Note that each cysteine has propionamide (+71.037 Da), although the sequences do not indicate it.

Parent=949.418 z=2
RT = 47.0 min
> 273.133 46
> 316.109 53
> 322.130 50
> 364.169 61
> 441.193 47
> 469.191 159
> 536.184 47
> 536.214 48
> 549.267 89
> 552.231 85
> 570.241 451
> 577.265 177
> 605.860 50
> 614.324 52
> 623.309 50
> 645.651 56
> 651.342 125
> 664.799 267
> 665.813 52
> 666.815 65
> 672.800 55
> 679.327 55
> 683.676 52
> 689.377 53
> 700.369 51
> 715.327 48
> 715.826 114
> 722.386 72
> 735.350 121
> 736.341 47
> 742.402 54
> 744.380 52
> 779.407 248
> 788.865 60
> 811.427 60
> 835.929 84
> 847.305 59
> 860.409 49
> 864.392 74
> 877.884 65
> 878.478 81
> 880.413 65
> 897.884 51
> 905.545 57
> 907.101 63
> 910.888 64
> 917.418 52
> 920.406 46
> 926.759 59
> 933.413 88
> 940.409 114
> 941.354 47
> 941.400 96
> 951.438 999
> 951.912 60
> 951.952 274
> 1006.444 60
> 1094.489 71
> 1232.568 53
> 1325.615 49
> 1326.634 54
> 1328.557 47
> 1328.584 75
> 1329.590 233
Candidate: FCFTPHTEEGCLSER
Match confidence: probable
Modified residues: only the fixed ones; Intensity explained: 25%; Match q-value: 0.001; Source protein: Fatty acid synthase (FASN, P49327); Protein positions: 1117-1131; Measured neutral mass: 1896.821 Da
Ions assigned:
mz,ion
322.130,b2
441.193,a3
469.191,b3
552.231,b4-H2O
570.241,b4
664.799,y11^2
715.327,y12^2
735.350,y6
788.865,y13^2
864.392,y7
940.409,precursor-H2O^2
1094.489,y9
1328.584,y11

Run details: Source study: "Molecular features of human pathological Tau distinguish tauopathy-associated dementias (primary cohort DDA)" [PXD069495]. The biological material was derived from Homo sapiens. Pathological Tau was isolated from post-mortem brains of people with different tauopathies (Alzheimer disease, familial AD, chronic traumatic encephalopathy, corticobasal degeneration, Pick's disease, progressive supranuclear palsy, dementia with Lewy bodies) and healthy controls to map disease-specific post-translational modifications. This subset holds data-dependent acquisition runs of sarkosyl-insoluble Tau fractions from Alzheimer disease and chronic traumatic encephalopathy cases. The sample: material: cerebral cortex; clinical group: chronic traumatic encephalopathy; extract: sarkosyl-insoluble fraction. The digestion used trypsin. The peptides were measured on timsTOF Pro.